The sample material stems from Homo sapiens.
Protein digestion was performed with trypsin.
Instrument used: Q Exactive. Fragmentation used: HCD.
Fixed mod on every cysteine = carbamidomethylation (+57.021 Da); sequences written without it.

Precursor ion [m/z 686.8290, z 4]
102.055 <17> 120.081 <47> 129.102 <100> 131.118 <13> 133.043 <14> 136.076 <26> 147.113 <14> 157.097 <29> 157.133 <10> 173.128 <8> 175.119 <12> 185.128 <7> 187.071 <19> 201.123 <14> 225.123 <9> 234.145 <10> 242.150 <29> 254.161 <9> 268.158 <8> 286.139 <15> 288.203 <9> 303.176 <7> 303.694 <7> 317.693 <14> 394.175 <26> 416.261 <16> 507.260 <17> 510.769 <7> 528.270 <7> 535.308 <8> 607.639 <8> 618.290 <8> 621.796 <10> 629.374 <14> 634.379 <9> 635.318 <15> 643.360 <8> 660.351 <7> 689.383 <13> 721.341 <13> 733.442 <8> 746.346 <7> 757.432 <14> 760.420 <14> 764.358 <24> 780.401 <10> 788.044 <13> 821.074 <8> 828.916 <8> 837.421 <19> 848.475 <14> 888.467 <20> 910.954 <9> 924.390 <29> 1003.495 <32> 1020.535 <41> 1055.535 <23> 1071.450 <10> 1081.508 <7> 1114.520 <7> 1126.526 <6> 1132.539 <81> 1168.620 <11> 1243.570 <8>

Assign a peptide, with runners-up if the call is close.
- HRQIVVDKYYQENFCEQICSK, probability 0.99

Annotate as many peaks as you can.
102.055	immonium E
120.081	immonium F
129.102	y1-H2O
133.043	immonium C(cam)
136.076	immonium Y
147.113	y1
234.145	y2
268.158	b4++
317.693	b5++
394.175	y3
507.260	y4
535.308	b4
607.639	b14+++
618.290	y5-NH3
634.379	b5
635.318	y5
733.442	b6
746.346	y6-H2O
764.358	y6
780.401	b12++
828.916	b13-NH3++
837.421	b13++
848.475	b7
910.954	b14++
924.390	y7
1071.450	y8

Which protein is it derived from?
Complement component C6 (C6, P13671), residues 47 to 67.

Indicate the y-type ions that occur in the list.
y1, y2, y3, y4, y5, y6, y7 and y8.